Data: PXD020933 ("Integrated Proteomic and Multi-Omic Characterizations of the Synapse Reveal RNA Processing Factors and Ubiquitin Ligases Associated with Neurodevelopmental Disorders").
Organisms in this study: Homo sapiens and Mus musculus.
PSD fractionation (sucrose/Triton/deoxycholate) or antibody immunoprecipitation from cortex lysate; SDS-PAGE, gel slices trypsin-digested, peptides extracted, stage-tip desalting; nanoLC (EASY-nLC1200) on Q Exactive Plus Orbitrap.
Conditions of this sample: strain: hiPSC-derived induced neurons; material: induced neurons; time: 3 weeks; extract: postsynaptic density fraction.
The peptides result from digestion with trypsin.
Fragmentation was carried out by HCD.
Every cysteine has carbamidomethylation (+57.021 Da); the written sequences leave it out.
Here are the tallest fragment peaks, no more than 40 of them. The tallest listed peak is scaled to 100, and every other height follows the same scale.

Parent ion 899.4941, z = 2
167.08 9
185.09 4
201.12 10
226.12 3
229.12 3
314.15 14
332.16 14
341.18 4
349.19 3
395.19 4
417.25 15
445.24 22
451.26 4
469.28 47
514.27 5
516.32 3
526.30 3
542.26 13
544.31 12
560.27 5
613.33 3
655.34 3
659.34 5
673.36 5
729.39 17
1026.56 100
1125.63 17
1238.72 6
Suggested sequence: DLPSFLVPSLPYPPQK - fairly high
Elemental formula: C87H132N18O23
Intensity explained: 89%
Bond coverage: 6 of 15
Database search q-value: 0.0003
Protein match: Capping protein-inhibiting regulator of actin dynamics (CRACD, Q6ZU35)
Protein positions: 794-809
Organism: Homo sapiens
Neutral mass: 1796.974 Da
Peak labels: [(167.08, "internal PS-H2O"), (185.09, "internal PS"), (201.12, "a2"), (226.12, "internal PQ"), (229.12, "b2"), (314.15, "internal PSF-H2O"), (332.16, "internal PSF"), (395.19, "b4-H2O"), (445.24, "internal LPSF"), (451.26, "y4-H2O"), (469.28, "y4"), (542.26, "b5-H2O"), (544.31, "internal PSFLV"), (560.27, "b5"), (655.34, "b6-H2O"), (673.36, "b6"), (729.39, "y6"), (1026.56, "y9"), (1125.63, "y10"), (1238.72, "y11")]